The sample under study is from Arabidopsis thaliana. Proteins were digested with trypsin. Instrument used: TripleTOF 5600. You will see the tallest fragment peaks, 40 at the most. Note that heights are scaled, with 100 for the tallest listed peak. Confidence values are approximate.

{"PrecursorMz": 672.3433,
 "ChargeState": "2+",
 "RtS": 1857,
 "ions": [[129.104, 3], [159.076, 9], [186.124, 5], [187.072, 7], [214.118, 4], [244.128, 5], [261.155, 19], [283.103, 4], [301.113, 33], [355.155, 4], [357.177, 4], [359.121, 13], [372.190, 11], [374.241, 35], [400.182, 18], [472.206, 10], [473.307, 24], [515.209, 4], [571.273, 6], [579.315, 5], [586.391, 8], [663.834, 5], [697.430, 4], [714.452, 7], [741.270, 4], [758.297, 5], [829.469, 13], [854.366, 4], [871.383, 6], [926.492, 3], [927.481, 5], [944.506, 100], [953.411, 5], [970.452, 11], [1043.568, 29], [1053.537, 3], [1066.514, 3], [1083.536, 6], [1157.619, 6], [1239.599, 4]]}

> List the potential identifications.
DANVDDQIVLNK (0.99)

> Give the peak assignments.
* 261.16 = y2
* 374.24 = y3
* 473.31 = y4
* 586.39 = y5
* 714.45 = y6
* 829.47 = y7
* 944.51 = y8
* 1043.57 = y9
* 1157.62 = y10
* 579.32 = y10++
* 187.07 = b2
* 301.11 = b3
* 400.18 = b4
* 515.21 = b5
* 758.30 = b7
* 871.38 = b8
* 970.45 = b9
* 1083.54 = b10
* 129.10 = y1-H2O
* 244.13 = y2-NH3
* 697.43 = y6-NH3
* 926.49 = y8-H2O
* 927.48 = y8-NH3
* 283.10 = b3-H2O
* 741.27 = b7-NH3
* 854.37 = b8-NH3
* 953.41 = b9-NH3
* 1066.51 = b10-NH3
* 159.08 = a2
* 372.19 = a4
* 663.83 = precursor-NH3++
* 186.12 = internal NV-CO
* 214.12 = internal NV
* 357.18 = internal DQI
* 359.12 = internal DDQ
* 472.21 = internal DDQI